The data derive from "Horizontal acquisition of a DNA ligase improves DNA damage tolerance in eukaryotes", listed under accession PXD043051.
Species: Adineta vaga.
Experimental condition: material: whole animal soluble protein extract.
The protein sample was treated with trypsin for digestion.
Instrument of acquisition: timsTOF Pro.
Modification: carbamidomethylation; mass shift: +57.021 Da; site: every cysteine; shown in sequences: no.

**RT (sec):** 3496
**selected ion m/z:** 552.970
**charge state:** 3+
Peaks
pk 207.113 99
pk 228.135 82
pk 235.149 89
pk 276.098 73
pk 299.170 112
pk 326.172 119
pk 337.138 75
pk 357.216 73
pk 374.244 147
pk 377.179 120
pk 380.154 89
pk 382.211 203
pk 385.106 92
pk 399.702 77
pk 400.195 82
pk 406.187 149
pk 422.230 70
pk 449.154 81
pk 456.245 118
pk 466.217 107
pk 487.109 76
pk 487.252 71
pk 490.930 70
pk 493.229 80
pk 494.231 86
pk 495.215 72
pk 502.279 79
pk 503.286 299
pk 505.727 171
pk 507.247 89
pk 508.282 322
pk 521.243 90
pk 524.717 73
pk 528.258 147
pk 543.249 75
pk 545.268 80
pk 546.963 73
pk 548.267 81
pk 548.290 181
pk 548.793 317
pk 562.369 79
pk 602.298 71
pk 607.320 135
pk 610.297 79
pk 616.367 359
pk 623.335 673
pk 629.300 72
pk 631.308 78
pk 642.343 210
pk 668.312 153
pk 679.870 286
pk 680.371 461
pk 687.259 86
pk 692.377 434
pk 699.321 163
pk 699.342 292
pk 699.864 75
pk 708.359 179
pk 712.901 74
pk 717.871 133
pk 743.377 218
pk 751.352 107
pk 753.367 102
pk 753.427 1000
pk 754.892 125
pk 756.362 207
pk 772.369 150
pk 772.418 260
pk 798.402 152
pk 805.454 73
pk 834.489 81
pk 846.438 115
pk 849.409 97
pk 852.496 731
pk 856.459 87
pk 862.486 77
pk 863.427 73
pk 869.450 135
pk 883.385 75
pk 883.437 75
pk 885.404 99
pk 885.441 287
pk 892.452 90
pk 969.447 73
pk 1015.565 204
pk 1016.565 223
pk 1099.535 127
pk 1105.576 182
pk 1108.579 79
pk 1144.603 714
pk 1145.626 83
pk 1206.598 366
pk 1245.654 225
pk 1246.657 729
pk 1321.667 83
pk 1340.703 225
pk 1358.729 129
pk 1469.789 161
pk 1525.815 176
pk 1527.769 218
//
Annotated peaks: 374.24 = y3+, 503.29 = y4+, 616.37 = y5+, 753.43 = y6+, 852.50 = y7+, 1015.57 = y8+, 508.28 = y8++, 1144.60 = y9+, 1245.65 = y10+, 623.34 = y10++, 1358.73 = y11+, 679.87 = y11++, 772.42 = y13++, 299.17 = b3+, 642.34 = b6+, 357.22 = y3-NH3+, 834.49 = y7-H2O+, 1340.70 = y11-H2O+, 1469.79 = y12-NH3+, 1525.82 = y13-H2O+, 546.96 = precursor-H2O+++, 493.23 = internal TEYV, 507.25 = internal LTEY, 680.37 = y11++ isotope, 1016.57 = y8+ isotope
Leading candidate: IGQLTEYVHLENIK (very strong)
Elemental formula: C75H121N19O23
Monoisotopic mass: 1655.8883 Da
Share of listed intensity explained: 43%
Cleavages seen: 10 of 13
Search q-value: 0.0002
Order taken from the database: G2-Q3, N12-K14